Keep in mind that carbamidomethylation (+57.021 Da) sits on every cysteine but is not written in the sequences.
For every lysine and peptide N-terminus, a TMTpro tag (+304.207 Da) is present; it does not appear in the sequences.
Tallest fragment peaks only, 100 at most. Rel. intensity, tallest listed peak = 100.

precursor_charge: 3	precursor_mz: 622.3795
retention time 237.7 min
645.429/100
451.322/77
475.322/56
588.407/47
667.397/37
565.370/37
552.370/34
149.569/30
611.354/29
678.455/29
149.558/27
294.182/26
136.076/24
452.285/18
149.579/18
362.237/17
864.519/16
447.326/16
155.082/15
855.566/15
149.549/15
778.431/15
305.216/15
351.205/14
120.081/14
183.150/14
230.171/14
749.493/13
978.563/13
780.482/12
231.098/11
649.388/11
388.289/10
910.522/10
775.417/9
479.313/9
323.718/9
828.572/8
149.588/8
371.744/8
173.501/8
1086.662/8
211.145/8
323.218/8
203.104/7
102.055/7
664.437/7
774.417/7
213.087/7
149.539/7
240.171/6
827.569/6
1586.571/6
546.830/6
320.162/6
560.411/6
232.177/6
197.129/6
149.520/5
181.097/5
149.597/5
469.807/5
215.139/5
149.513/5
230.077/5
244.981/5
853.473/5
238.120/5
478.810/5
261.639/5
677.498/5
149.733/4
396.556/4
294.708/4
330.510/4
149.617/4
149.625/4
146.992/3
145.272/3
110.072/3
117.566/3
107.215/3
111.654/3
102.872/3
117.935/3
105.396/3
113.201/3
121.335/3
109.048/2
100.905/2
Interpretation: GLIGPLTELDTK, almost certain, 99%
Modifications: only the fixed ones; Error: +0.0 ppm; Matched intensity: 40%; Bonds covered: 9 of 11; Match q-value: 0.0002; Source protein: Transcriptional adapter 3 (Tada3, Q8R0L9); Residues the ladder does not order: P5-L6, T7-E8
Annotated peaks: 451.322: y1 +K, 552.370: y2 +T, 667.397: y3 +D, 780.482: y4 +L, 362.237: b1 +G, 475.322: b2 +L, 588.407: b3 +I, 645.429: b4 +G, 855.566: b6 +PL, 649.388: y3-18, 447.326: a2, 560.411: a3, 827.569: a6, 102.055: E immonium, 305.216: intact tag
Looks chimeric with: FLLADNLYCK [z=3] - 565.370: b2, 611.354: y2, 678.455: b3, 749.493: b4, 774.417: y3, 864.519: b5, 978.563: b6

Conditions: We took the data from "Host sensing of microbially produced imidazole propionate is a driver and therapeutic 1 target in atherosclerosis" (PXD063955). Sampled organism(s): Mus musculus. The digestion used trypsin. Recorded with HCD fragmentation (instrument: Orbitrap Fusion).